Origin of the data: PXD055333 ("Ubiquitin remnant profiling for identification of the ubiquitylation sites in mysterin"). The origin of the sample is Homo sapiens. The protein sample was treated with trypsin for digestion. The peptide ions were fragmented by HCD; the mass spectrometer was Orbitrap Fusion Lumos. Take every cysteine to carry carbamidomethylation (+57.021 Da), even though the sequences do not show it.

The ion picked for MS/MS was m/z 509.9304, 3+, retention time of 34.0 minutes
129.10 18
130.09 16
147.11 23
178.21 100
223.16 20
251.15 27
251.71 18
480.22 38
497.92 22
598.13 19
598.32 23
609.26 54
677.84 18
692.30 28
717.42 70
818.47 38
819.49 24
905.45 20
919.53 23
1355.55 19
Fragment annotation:
- y1 +K, 147.11
- y5, 717.42
- y6 +T, 818.47
- y7 +T, 919.53
- b2 +HL, 251.15
- b4 +ND, 480.22
- b5 +E, 609.26
- y1-H2O, 129.10
- y1-NH3, 130.09
- b6-H2O, 692.30
- a2, 223.16
Interpretation: HLNDETTSK[+114.0429]QIK
Probability: 0.99
Error: +0.3 ppm; Explained intensity: 57%; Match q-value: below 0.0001; Protein: CYFIP-related Rac1 interactor B (CYRIB, Q9NUQ9); Observed mass: 1526.769 Da